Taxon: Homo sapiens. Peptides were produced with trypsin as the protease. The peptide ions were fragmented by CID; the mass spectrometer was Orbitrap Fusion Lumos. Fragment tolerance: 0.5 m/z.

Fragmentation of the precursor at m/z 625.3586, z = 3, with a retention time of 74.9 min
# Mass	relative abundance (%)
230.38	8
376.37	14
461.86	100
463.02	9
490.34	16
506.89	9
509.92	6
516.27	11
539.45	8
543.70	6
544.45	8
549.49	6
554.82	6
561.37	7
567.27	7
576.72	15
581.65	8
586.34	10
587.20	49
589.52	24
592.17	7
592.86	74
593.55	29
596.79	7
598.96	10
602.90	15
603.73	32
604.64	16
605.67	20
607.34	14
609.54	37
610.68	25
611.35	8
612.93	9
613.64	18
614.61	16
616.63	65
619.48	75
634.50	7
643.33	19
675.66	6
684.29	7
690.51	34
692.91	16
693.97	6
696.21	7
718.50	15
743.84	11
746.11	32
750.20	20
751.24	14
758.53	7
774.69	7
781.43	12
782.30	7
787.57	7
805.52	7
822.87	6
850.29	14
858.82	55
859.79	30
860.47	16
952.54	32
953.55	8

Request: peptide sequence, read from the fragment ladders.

A neutral mass of 1873.054 Da follows from the precursor at m/z 625.3586 with charge 3+.

y ladder (C-terminus first), start = water + proton (19.018):
y1 376.37: +357.35 = K(+229.16)
y2 490.34: +113.97 = N
y3 589.52: +99.18 = V
y4 690.51: +100.99 = T
y5 805.52: +115.01 = D
y6 952.54: +147.02 = F
The gap from the last y ion to the whole peptide (MH+) is 921.52, which corresponds to an unresolved gap

Reading, N- to C-terminus: [921.52]FDTVNK[TMT6plex] (unresolved stretches are given as masses).

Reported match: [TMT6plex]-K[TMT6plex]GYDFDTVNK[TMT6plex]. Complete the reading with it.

[TMT6plex]-K[TMT6plex]GYD accounts for the 921.52 gap (calc. 921.533).
Total: 1873.055 Da calculated, 1873.054 Da from the precursor.

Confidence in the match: firm
Ions assigned: 461.86 b4^2, 619.48 prec-18^3, 592.86 b6^2, 616.63 a2, 587.20 b1, 690.51 y4, 952.54 y6, 589.52 y3, 750.20 b9^2, 643.33 b7^2, 692.91 b8^2, 490.34 y2, 376.37 y1, 953.55 y6 iso1, 634.50 b7-18^2, 805.52 y5